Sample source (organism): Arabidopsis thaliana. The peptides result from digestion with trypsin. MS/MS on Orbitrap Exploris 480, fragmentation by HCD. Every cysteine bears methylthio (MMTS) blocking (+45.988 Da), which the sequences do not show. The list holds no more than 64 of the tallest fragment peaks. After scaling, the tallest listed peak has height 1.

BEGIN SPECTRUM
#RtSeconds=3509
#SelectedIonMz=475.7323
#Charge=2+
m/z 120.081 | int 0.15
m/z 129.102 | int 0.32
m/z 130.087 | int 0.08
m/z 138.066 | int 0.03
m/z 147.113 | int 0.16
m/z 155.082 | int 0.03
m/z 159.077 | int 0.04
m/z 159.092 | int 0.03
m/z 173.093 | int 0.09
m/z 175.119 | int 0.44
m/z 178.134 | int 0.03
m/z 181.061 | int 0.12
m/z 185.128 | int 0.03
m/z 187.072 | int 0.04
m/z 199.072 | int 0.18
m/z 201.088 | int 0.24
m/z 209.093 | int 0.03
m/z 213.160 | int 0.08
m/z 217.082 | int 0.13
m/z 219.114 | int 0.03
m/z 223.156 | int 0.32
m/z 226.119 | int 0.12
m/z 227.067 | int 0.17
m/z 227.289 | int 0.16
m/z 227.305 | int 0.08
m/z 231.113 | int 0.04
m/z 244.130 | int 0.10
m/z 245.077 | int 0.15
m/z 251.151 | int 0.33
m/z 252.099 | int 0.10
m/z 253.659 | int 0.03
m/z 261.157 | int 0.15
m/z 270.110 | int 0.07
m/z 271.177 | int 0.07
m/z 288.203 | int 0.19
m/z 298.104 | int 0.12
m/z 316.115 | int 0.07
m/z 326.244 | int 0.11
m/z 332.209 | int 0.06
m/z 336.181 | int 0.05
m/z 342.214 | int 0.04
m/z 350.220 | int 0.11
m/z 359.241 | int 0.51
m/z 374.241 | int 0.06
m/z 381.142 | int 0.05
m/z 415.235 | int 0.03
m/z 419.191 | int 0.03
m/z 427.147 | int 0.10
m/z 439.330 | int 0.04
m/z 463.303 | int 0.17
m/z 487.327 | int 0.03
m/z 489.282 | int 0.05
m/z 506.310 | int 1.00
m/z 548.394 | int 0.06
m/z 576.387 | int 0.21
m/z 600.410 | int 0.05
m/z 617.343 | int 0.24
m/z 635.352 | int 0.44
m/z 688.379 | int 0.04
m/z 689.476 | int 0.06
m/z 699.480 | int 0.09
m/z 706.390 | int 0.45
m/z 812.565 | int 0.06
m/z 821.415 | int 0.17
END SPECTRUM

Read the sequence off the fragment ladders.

The precursor sits at m/z 475.7323 with charge 2+, so the neutral mass is 949.450 Da.

y ions in order from the C-terminus, measured from water plus a proton (19.018):
y1 175.119: +156.101 = R
y2 288.203: +113.084 = L/I
y3 359.241: +71.038 = A
y4 506.310: +147.069 = F
y5 635.352: +129.042 = E
y6 706.390: +71.038 = A
y7 821.415: +115.025 = D
Taking the last y ion from MH+ leaves 129.04 = E

b ions: N-terminus first, starting mass one proton (1.007):
b2 245.077: +244.070 = a gap that may be D + E, or M(+15.99) + P (this step gives no order)
b3 316.115: +71.038 = A

The matching peptide is EDAEFALR; 949.451 Da is its calculated mass. Note that the steps do not separate L from I.

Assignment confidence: 0.99
Annotation: {"F immonium": 120.081, "internal DA-CO": 159.077, "internal AE-CO": 173.093, "y1": 175.119, "internal AL": 185.128, "internal DA": 187.072, "internal AE": 201.088, "a2": 217.082, "internal FA": 219.114, "b2-H2O": 227.067, "b2": 245.077, "y4++": 253.659, "y2-NH3": 271.177, "y2": 288.203, "b3-H2O": 298.104, "b3": 316.115, "y3-NH3": 342.214, "y3": 359.241, "internal AEFA": 419.191, "b4-H2O": 427.147, "y4-NH3": 489.282, "y4": 506.310, "y5-H2O": 617.343, "y5": 635.352, "y6-H2O": 688.379, "y6": 706.390, "y7": 821.415}